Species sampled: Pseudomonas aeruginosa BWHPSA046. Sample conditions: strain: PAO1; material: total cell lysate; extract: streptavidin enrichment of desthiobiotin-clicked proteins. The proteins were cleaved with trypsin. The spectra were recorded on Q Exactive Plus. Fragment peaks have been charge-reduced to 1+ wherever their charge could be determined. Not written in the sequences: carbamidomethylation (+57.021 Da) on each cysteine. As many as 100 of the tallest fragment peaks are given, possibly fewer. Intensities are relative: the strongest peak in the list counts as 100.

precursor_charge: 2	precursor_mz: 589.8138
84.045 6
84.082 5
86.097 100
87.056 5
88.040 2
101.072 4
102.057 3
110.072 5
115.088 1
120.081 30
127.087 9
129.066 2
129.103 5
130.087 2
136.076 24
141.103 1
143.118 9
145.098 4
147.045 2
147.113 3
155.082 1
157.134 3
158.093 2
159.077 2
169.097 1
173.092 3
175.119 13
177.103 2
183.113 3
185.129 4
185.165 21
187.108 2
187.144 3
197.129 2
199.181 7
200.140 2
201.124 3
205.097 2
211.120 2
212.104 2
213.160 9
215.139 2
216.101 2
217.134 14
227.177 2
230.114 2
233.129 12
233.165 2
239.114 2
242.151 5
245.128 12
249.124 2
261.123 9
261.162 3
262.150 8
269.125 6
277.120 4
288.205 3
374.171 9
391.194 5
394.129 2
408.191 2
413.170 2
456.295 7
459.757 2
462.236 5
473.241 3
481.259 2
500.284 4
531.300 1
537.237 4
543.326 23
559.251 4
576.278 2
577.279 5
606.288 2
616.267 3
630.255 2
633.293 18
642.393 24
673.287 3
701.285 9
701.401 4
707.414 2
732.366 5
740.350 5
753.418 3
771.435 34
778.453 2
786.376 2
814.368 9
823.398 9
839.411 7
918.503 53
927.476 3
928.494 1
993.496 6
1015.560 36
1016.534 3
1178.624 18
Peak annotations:
immonium E-H2O	84.045
immonium L/I	86.097
immonium E	102.057
immonium F	120.081
immonium Y	136.076
internal LA-CO	157.134
y1-NH3	158.093
internal VS-H2O	169.097
y1	175.119
internal LA	185.129
internal VS	187.108
internal PF-CO	217.134
a2	233.129
internal PF	245.128
internal FE-CO	249.124
b2	261.123
internal FE	277.120
internal PFE	374.171
b3	408.191
y4	456.295
y8(2+)	459.757
internal PFEV	473.241
b4	537.237
y5	543.326
y6	642.393
y7-H2O	753.418
y7	771.435
y8	918.503
y9	1015.560
precursor	1178.624
Rank 1: YPFEVSPLAR
Assignment confidence: very strong, 99%
Mass error: -0.1 ppm
Bonds covered: 7 of 9
Source protein: Lysine--tRNA ligase (lysS, Q9HXU0)
Species: Pseudomonas aeruginosa
Precursor neutral mass: 1177.613 Da
Residues the ladder does not order: P7-A9